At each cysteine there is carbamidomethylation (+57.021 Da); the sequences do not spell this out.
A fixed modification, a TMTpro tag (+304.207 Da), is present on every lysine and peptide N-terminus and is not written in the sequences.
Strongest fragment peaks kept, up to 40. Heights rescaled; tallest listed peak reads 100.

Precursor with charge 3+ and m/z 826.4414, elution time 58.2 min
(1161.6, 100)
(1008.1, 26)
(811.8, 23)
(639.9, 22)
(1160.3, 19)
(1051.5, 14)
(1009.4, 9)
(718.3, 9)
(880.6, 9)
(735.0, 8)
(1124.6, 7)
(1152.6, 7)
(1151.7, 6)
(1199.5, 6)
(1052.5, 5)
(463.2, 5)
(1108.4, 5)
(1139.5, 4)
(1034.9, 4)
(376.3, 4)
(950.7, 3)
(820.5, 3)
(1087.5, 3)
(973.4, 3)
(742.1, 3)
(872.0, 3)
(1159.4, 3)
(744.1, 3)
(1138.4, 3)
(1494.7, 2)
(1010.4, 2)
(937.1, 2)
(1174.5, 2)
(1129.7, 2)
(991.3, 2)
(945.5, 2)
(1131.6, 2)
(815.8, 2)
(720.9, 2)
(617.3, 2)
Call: ASPGTPGTPELRPTFSPAFSR
Est. probability: 0.99
Mass error: -0.5 ppm; Share of listed intensity explained: 38%; Neutral mass: 2476.302 Da
Ions assigned:
(1161.6, 100) <none>
(1008.1, 26) <y19 2+>
(811.8, 23) <none>
(639.9, 22) <y11 2+>
(1160.3, 19) <none>
(1051.5, 14) <y20 2+>
(1009.4, 9) <y9>
(718.3, 9) <b5>
(880.6, 9) <y16 2+>
(735.0, 8) <b12 2+>
(1124.6, 7) <none>
(1152.6, 7) <none>
(1151.7, 6) <none>
(1199.5, 6) <b10>
(1052.5, 5) <none>
(463.2, 5) <b2>
(1108.4, 5) <b19 2+>
(1139.5, 4) <none>
(1034.9, 4) <b18 2+>
(376.3, 4) <b1>
(950.7, 3) <none>
(820.5, 3) <parent-H2O 3+>
(1087.5, 3) <none>
(973.4, 3) <b8>
(742.1, 3) <none>
(872.0, 3) <none>
(1159.4, 3) <none>
(744.1, 3) <none>
(1138.4, 3) <none>
(1494.7, 2) <none>
(1010.4, 2) <y9 isotope>
(937.1, 2) <none>
(1174.5, 2) <none>
(1129.7, 2) <none>
(991.3, 2) <none>
(945.5, 2) <a8>
(1131.6, 2) <none>
(815.8, 2) <none>
(720.9, 2) <none>
(617.3, 2) <b4>

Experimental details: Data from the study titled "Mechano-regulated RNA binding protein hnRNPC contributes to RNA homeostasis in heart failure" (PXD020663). Source organism: Homo sapiens. The protease here was trypsin. Fragmentation was carried out by CID, with Orbitrap Fusion Lumos as the instrument. Low-resolution MS/MS; allow 0.5 m/z on fragment masses.